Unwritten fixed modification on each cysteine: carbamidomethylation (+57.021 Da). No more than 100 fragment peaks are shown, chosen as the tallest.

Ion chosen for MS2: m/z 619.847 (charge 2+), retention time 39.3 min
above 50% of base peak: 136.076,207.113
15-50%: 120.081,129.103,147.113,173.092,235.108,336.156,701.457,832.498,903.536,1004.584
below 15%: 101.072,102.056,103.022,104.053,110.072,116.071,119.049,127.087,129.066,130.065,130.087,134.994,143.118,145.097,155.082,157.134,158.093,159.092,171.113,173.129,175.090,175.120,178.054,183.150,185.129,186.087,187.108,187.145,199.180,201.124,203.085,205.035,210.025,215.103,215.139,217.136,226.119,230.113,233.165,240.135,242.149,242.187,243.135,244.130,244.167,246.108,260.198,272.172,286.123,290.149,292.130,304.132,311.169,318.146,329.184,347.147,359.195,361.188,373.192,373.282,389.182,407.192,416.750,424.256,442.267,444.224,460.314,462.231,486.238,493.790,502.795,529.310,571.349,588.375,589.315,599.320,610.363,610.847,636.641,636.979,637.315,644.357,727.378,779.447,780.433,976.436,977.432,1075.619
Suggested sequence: YATAMLQSLLK
How sure: secure
Chemical formula: C56H95N13O16S; Calculated monoisotopic mass: 1237.6740 Da; Matched intensity: 72%; Protein: Unconventional myosin-VI (MYO6, Q9UM54); Taxon: Homo sapiens; Neutral mass: 1237.679 Da; Residues whose order the peaks leave open: none
Identified fragments:
- 101.072: imm(Q)
- 104.053: imm(M)
- 129.103: y1-H2O
- 130.087: y1-NH3
- 136.076: imm(Y)
- 145.097: internal-AT-CO
- 147.113: y1
- 155.082: internal-AT-H2O
- 173.092: internal-AT
- 173.129: internal-SL-CO
- 175.090: internal-AM-CO
- 201.124: internal-SL
- 203.085: internal-AM
- 207.113: a2
- 226.119: internal-ATA-H2O
- 235.108: b2
- 242.149: internal-LQ
- 242.187: y2-H2O
- 244.130: internal-ATA
- 260.198: y2
- 286.123: internal-TAM-H2O
- 304.132: internal-TAM
- 311.169: internal-LQS-H2O
- 318.146: b3-H2O
- 329.184: internal-LQS
- 336.156: b3
- 373.192: internal-MLQ
- 373.282: y3
- 389.182: b4-H2O
- 407.192: b4
- 416.750: y7²⁺
- 442.267: internal-LQSL
- 460.314: y4
- 493.790: y9-H2O²⁺
- 502.795: y9²⁺
- 529.310: y10-H2O²⁺
- 571.349: y5-NH3
- 588.375: y5
- 701.457: y6
- 832.498: y7
- 903.536: y8
- 1004.584: y9
- 1075.619: y10

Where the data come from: In terms of species, the sample is from Homo sapiens. Experimental condition: strain: HUVEC; material: endothelial cell lysate immunoprecipitate; treatment: VEGF; time: 60 min; method: nanoLC-MS/MS Q Exactive, label-free DDA. The fragments were produced by HCD.